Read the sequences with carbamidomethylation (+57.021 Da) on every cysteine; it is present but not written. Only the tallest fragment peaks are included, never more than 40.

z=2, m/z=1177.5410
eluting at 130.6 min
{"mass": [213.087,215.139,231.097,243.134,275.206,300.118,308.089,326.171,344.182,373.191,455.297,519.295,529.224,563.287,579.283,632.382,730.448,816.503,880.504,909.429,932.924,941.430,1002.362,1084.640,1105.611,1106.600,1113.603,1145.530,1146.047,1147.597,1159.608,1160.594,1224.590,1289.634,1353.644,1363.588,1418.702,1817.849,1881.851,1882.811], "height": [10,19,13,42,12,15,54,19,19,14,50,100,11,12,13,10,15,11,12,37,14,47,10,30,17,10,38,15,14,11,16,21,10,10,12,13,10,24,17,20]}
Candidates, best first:
* IETEPSDTQENDDFTLPM(ox)KK, 0.90
Formula: C99H156N24O40S
Share of listed intensity explained: 61%
Organism: Danio rerio
Peak identities:
  215.139 a2
  243.134 b2
  275.206 y2
  300.118 int. PSD
  326.171 b3-H2O
  344.182 b3
  373.191 int. PM(ox)K
  455.297 y4-CH4SO
  519.295 y4
  529.224 int. PSDTQ
  632.382 y5
  880.504 y7
  909.429 y16-CH4SO²⁺
  932.924 y16-NH3²⁺
  941.430 y16²⁺
  1160.594 y10-CH4SO
  1224.590 y10
  1289.634 y11-CH4SO
  1353.644 y11
  1817.849 y16-CH4SO
  1881.851 y16

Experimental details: Source organism: Danio rerio. Proteolytic enzyme: trypsin. Instrument = Q Exactive.